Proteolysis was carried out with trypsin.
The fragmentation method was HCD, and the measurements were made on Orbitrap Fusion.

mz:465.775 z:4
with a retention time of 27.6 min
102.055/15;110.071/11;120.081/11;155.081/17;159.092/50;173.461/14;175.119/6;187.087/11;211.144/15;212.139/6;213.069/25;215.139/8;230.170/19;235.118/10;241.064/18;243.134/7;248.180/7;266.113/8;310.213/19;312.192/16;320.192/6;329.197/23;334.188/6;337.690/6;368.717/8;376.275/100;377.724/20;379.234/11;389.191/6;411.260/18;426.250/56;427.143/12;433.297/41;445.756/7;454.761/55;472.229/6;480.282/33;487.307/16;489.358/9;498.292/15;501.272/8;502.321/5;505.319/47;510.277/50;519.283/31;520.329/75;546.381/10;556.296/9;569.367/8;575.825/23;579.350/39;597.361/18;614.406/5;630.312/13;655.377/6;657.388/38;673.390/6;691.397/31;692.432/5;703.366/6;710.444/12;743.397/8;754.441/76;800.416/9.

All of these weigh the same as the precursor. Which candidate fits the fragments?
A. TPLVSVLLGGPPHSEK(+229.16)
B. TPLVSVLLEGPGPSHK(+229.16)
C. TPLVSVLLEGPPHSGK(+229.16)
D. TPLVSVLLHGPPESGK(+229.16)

C (TPLVSVLLEGPPHSGK(+229.16)). Match counts for b and y ions: 9 for A, 12 for B, 16 for C and 10 for D.

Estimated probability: 99%
Peak assignments: y_1 = 376.275, y_2 = 433.297, y_3 = 520.329, y_4 = 657.388, y_4²⁺ = 329.197, y_5 = 754.441, y_5²⁺ = 377.724, y_6²⁺ = 426.250, y_7²⁺ = 454.761, y_8²⁺ = 519.283, y_9²⁺ = 575.825, b_3 = 312.192, b_4 = 411.260, b_5 = 498.292, b_6 = 597.361, b_7 = 710.444, y_3-H2O = 502.321, y_4-H2O²⁺ = 320.192, y_5-H2O²⁺ = 368.717, y_7-H2O²⁺ = 445.756, y_8-H2O²⁺ = 510.277, y_11-NH3²⁺ = 673.390, b_5-H2O = 480.282, b_6-H2O = 579.350, b_7-H2O = 692.432, a_6 = 569.367, int. GP = 155.081, int. PL = 211.144, int. LE-CO = 215.139, int. PH = 235.118, int. LE = 243.134, int. PLV = 310.213, int. GPPH = 389.191, E immonium = 102.055, H immonium = 110.071, intact tag = 230.170